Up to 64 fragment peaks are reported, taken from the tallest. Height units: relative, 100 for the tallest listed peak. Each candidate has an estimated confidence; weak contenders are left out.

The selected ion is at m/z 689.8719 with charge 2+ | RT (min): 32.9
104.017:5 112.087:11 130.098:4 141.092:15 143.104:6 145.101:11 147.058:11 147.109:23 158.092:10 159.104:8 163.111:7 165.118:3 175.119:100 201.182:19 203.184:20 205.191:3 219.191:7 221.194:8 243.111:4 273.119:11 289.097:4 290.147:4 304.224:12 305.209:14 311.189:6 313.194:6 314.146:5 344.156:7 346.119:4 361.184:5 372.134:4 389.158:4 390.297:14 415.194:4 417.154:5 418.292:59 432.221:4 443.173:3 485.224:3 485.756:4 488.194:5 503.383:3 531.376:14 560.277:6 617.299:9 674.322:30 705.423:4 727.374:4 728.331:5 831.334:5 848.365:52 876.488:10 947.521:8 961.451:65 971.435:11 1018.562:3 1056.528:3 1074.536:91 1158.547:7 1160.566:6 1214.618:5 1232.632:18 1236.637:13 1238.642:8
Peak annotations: 175.119: y1+ | 290.147: y2+ | 361.184: y3+ | 432.221: y4+ | 560.277: y6+ | 617.299: y7+ | 674.322: y8+ | 848.365: y9+ | 961.451: y10+ | 418.292: b1+ | 531.376: b2+ | 705.423: b3+ | 876.488: b6+ | 947.521: b7+ | 1018.562: b8+ | 158.092: y1-NH3+ | 273.119: y2-NH3+ | 344.156: y3-NH3+ | 415.194: y4-NH3+ | 831.334: y9-NH3+ | 390.297: a1+ | 503.383: a2+ | 289.097: int. C[+71.0371]GG | 346.119: int. C[+71.0371]GGG | 112.087: imm R-NH3 | 305.209: tag ion
First choice: [+304.2054]-LLC[+71.0371]GGGAAADR - 90%
Intensity explained: 55%
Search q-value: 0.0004
Organism: Capra hircus
Order taken from the database: none

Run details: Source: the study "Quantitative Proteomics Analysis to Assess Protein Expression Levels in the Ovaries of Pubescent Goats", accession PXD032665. In terms of species, the sample is from Capra hircus. Conditions of this sample: strain: Anhui white goat; material: ovary; itraq mix: prepubertal and pubertal ovaries. Proteins were proteolysed with trypsin. MS used: Q Exactive HF.